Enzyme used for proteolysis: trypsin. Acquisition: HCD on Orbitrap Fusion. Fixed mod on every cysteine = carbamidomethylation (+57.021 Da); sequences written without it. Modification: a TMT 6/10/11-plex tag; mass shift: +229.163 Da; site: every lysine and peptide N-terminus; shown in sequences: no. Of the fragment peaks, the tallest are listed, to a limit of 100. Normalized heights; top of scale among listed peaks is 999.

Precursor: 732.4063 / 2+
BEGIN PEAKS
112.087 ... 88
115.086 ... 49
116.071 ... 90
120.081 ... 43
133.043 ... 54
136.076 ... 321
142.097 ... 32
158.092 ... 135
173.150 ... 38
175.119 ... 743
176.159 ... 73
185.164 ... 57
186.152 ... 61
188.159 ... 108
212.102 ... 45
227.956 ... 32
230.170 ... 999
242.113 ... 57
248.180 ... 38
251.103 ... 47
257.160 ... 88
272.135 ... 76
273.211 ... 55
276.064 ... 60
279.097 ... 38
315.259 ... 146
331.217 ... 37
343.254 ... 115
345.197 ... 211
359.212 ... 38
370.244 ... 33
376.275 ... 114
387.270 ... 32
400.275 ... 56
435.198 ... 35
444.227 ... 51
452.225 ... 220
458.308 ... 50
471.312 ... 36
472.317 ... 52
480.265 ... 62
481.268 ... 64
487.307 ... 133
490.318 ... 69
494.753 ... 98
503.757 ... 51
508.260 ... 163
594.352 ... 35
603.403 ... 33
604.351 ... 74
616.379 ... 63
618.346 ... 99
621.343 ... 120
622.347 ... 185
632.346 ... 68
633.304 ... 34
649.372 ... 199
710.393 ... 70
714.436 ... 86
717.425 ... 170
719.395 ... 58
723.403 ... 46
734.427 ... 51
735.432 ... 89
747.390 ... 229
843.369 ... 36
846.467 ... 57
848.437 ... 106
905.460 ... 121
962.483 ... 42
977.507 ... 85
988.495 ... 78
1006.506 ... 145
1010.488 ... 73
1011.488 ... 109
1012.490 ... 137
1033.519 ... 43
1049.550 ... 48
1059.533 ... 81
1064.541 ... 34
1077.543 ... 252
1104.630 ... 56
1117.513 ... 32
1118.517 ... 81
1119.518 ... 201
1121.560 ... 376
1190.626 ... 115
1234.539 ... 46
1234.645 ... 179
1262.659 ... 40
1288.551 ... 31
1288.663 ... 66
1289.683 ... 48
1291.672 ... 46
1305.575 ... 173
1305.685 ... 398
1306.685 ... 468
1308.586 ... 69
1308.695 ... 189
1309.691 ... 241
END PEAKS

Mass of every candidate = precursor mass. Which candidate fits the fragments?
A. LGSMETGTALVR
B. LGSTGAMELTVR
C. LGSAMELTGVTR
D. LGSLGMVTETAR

Option A: LGSMETGTALVR.

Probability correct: 0.99
Fragment assignments: 112.09 immonium R-NH3, 158.09 y1-NH3, 175.12 y1, 230.17 intact tag, 257.16 y2-NH3, 315.26 a1, 343.25 b1, 359.21 y7^2, 370.24 y3-NH3, 387.27 y3, 400.28 b2, 458.31 y4, 487.31 b3, 616.38 y6, 618.35 b4, 717.43 y7, 719.40 a5, 723.40 precursor-H2O^2, 747.39 b5, 846.47 y8, 848.44 b6, 905.46 b7, 977.51 y9, 988.50 b8-H2O, 1006.51 b8, 1049.55 a9, 1059.53 b9-H2O, 1064.54 y10, 1077.54 b9, 1121.56 y11, 1190.63 b10